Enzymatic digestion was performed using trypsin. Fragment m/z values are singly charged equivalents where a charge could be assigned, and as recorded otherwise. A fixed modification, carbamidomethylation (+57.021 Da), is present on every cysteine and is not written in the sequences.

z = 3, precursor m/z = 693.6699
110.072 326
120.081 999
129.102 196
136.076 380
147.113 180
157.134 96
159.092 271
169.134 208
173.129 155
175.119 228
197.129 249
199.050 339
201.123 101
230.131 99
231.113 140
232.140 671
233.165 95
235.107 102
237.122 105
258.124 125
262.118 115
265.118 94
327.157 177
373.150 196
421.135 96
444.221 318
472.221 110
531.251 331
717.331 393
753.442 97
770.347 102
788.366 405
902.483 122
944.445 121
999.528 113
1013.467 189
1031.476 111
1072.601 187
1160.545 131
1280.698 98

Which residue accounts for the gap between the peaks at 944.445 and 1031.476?
Between the peaks lies a gap of 87.031, matching serine (S), for which the residue mass is 87.032.

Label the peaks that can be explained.
175.119 = y(1); 232.140 = y(2); 444.221 = y(4); 531.251 = y(5); 717.331 = y(6); 201.123 = b(2); 944.445 = b(9); 1031.476 = b(10); 770.347 = b(7)-H2O; 1013.467 = b(10)-H2O; 1160.545 = b(11)-H2O; 173.129 = a(2); 230.131 = int AW-CO; 235.107 = int SF; 237.122 = int TY-CO; 258.124 = int AW; 265.118 = int TY; 110.072 = Imm-H; 120.081 = Imm-F; 136.076 = Imm-Y; 159.092 = Imm-W

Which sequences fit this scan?
SLEGHTYGVSFLAWSPDGR
Probability: 99%
Alternative assignments: none close